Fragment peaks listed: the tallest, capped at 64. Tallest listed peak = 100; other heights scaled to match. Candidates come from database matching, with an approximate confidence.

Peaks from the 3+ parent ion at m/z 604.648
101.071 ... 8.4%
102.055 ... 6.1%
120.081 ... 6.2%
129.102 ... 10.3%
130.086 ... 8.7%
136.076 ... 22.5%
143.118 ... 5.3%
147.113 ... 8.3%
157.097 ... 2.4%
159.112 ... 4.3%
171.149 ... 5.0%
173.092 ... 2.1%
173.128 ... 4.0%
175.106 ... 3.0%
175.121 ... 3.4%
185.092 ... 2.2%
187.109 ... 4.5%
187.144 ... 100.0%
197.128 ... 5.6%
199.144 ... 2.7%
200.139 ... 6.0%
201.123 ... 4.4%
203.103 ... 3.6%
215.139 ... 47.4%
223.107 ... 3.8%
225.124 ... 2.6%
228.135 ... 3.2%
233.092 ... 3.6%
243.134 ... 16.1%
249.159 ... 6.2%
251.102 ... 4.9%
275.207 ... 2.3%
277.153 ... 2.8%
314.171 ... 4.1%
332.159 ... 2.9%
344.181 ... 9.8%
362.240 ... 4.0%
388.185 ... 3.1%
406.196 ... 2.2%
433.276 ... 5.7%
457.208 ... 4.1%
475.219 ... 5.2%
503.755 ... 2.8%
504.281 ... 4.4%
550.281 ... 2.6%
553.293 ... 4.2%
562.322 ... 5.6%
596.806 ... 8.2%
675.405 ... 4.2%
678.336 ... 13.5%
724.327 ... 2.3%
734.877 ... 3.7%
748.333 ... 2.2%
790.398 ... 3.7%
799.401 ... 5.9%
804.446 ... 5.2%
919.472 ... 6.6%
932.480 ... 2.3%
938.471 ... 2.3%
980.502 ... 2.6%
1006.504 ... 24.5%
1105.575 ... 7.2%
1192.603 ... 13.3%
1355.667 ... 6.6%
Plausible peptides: {"TLEIYSVSDELEASKK": "99%"}
Mods: none
Elemental formula: C79H130N18O30
Theoretical neutral mass: 1810.9200 Da
Backbone bonds with an ion: 14 of 15
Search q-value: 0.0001
Ions assigned: [(102.06, "imm(E)"), (129.10, "y1-H2O"), (130.09, "y1-NH3"), (136.08, "imm(Y)"), (147.11, "y1"), (159.11, "internal-SV-CO"), (187.11, "internal-SV"), (187.14, "a2"), (197.13, "b2-H2O"), (215.14, "b2"), (223.11, "internal-YS-CO"), (225.12, "internal-LE-H2O"), (233.09, "internal-YS-H2O"), (243.13, "internal-LE"), (249.16, "internal-IY-CO"), (251.10, "internal-YS"), (275.21, "y2"), (277.15, "internal-IY"), (314.17, "internal-LEA"), (344.18, "b3"), (362.24, "y3"), (388.19, "internal-EIY-H2O"), (406.20, "internal-EIY"), (433.28, "y4"), (503.76, "y9^2+"), (553.29, "y10^2+"), (562.32, "y5"), (596.81, "y11^2+"), (675.41, "y6"), (678.34, "y12^2+"), (734.88, "y13^2+"), (790.40, "y14-H2O^2+"), (799.40, "y14^2+"), (804.45, "y7"), (919.47, "y8"), (1006.50, "y9"), (1105.58, "y10"), (1192.60, "y11"), (1355.67, "y12")]

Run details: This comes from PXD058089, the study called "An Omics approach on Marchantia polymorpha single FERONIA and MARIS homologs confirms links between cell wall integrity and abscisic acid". Sample: Marchantia polymorpha. Recorded for this sample: run type: fraction series; material: thallus with rhizoids; pooled conditions: Tak-1, Tak-2, Mpfer-1, Mpmri-1; extract: strong cation exchange fractionation; fraction: SCX fraction 7. Enzyme used for proteolysis: trypsin. Instrument: Q Exactive Plus; fragmentation: HCD.